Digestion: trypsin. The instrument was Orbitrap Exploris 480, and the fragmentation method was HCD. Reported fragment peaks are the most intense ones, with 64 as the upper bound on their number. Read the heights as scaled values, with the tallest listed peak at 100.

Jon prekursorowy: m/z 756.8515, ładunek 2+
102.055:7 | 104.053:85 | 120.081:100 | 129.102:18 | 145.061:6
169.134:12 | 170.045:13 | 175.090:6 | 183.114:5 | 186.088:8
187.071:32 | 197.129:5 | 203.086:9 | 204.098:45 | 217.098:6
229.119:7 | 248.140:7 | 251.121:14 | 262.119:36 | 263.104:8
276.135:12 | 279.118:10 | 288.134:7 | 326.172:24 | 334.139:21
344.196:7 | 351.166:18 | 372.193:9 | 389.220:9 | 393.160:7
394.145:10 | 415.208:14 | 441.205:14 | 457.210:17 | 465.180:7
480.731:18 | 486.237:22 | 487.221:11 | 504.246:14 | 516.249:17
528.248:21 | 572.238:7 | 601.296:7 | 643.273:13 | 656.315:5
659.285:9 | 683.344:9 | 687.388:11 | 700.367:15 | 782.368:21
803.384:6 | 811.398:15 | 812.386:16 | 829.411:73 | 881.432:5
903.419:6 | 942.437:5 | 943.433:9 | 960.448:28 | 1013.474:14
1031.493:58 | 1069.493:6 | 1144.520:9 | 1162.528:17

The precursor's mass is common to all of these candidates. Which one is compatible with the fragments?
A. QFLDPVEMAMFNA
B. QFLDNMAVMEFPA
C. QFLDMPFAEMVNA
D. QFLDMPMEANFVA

A = QFLDPVEMAMFNA.

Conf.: 99%
Fragment annotation: 204.10 (y2) | 351.17 (y3) | 276.14 (b2) | 389.22 (b3) | 504.25 (b4) | 601.30 (b5) | 700.37 (b6) | 829.41 (b7) | 960.45 (b8) | 1031.49 (b9) | 1162.53 (b10) | 186.09 (y2-H2O) | 187.07 (y2-NH3) | 334.14 (y3-NH3) | 465.18 (y4-NH3) | 372.19 (b3-NH3) | 486.24 (b4-H2O) | 487.22 (b4-NH3) | 683.34 (b6-NH3) | 811.40 (b7-H2O) | 812.39 (b7-NH3) | 942.44 (b8-H2O) | 943.43 (b8-NH3) | 1013.47 (b9-H2O) | 1144.52 (b10-H2O) | 248.14 (a2) | 169.13 (int. PV-CO) | 175.09 (int. MA-CO) | 197.13 (int. PV) | 203.09 (int. MA) | 229.12 (int. LD) | 251.12 (int. MF-CO) | 262.12 (int. FN) | 279.12 (int. MF) | 326.17 (int. LDP) | 393.16 (int. MFN) | 457.21 (int. PVEM) | 528.25 (int. PVEMA) | 659.29 (int. PVEMAM) | 102.06 (Imm-E) | 104.05 (Imm-M) | 120.08 (Imm-F)